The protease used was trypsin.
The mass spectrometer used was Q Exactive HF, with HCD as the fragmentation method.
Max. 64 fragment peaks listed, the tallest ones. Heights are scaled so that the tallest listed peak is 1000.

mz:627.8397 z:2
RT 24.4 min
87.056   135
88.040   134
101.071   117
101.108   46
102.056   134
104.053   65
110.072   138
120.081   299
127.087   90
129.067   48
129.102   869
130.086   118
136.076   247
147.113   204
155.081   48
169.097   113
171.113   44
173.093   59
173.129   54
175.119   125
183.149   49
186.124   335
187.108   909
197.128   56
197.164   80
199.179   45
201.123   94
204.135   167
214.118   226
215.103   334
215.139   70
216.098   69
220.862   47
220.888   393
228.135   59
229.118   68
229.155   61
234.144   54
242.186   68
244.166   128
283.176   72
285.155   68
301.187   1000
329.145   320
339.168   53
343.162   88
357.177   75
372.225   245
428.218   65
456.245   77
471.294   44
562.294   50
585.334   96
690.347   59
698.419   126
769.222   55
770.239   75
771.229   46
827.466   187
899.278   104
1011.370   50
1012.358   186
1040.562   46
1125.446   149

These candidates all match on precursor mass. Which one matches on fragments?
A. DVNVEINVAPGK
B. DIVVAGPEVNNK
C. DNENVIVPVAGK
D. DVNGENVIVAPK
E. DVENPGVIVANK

A - DVNVEINVAPGK. The number of matched b and y ions is 12 for A, 2 for B, 3 for C, 5 for D and 3 for E.

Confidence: 0.99
Fragment ions: 301.187 is y_3, 187.108 is a_2, 129.102 is y_1-H2O, 186.124 is y_2-H2O, 215.103 is b_2, 329.145 is b_3, 372.225 is y_4, 214.118 is int(VN), 147.113 is y_1, 827.466 is y_8, 204.135 is y_2, 87.056 is immonium N, 88.040 is a_1, 102.056 is immonium E, 698.419 is y_7, 130.086 is y_1-NH3, 169.097 is int(AP), 585.334 is y_6, 201.123 is int(VE-CO), 127.087 is int(PG-CO), 343.162 is int(NVE), 456.245 is int(NVEI), 357.177 is int(EIN), 283.176 is y_3-H2O, 285.155 is int(NVA), 229.118 is int(VE), 428.218 is b_4, 228.135 is int(IN), 339.168 is int(EIN-H2O), 155.081 is int(PG), 1040.562 is y_10, 101.108 is immonium K, 171.113 is int(VA), 471.294 is y_5